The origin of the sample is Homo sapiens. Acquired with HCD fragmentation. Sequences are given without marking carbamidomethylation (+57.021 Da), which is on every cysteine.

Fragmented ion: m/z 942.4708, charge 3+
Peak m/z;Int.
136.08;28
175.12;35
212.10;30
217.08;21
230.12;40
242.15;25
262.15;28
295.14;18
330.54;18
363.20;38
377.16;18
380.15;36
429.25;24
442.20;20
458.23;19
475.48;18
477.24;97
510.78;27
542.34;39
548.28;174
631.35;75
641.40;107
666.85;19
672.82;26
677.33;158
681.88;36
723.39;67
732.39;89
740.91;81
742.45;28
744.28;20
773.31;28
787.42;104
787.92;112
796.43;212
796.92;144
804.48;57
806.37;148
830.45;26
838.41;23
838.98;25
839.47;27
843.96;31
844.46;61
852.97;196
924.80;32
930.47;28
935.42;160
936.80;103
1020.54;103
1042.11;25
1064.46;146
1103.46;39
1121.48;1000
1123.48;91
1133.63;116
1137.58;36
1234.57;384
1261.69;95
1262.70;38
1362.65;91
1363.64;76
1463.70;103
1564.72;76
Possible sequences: {"KKGDLVYSEIQTTQLGEEEEANTSR": "99%"}
Bonds covered: 20 of 24 | Protein: Fc receptor-like protein 4 (FCRL4, Q96PJ5) | Position in protein: 457-481 | Protein's organism: Homo sapiens | Observed mass: 2824.391 Da | Stretches of unproven order: K1-D4, S8-E9
Labelled peaks: y1 = 175.12; y2 = 262.15; y3 = 363.20; y4 = 477.24; y5 = 548.28; y6 = 677.33; y7 = 806.37; y8 = 935.42; y9 = 1064.46; y10 = 1121.48; y11 = 1234.57; y13 = 1463.70; y14 = 1564.72; b4 = 429.25; b5 = 542.34; b6 = 641.40; b7 = 804.48; b9 = 1020.54; b9++ = 510.78; b10 = 1133.63; b11 = 1261.69; b11++ = 631.35; b12++ = 681.88; b13++ = 732.39; b14++ = 796.43; b15++ = 852.97; y4-H2O++ = 230.12; y10-H2O = 1103.46; y12-H2O++ = 672.82; b13-H2O++ = 723.39; b14-H2O++ = 787.42; b14-NH3++ = 787.92; b15-H2O++ = 843.96; b15-NH3++ = 844.46; parent-NH3+++ = 936.80; int(SE) = 217.08; int(IQ) = 242.15; int(YSE) = 380.15; int(SEIQ) = 458.23; immonium Y = 136.08